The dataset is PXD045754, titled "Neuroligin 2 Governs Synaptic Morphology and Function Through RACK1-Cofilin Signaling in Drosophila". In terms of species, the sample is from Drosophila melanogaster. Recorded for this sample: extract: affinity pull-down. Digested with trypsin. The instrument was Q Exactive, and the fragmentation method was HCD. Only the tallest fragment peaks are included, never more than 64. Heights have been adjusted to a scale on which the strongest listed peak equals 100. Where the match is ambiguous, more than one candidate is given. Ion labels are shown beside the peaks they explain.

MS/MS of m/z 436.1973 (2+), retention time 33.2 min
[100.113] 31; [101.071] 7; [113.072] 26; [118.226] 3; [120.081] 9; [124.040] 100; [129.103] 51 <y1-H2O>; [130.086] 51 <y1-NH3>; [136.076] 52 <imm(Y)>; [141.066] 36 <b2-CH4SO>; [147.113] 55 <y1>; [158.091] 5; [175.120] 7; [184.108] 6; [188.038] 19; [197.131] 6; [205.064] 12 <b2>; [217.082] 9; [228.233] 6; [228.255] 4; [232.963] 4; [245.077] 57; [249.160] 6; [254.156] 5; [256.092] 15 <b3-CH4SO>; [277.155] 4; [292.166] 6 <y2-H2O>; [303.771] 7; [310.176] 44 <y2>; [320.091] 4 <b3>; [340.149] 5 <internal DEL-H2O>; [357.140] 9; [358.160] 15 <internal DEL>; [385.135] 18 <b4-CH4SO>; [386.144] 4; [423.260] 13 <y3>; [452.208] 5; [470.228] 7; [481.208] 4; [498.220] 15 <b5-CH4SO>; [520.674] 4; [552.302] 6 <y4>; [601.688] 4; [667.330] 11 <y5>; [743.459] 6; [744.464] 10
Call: GM[Oxidation]DELYK
How sure: 99%
Runners-up: none found
Mods: oxidation on M2 | Chemical formula: C37H58N8O14S | Calculated monoisotopic mass: 870.3793 Da | Precursor mass error: +0.8 ppm | Backbone bonds with an ion: 5 of 6 | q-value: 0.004 | Source protein: Green fluorescent protein (GFP, P42212) | Location: 232-238 | Measured neutral mass: 870.380 Da | Cleavage: one end was not made by the enzyme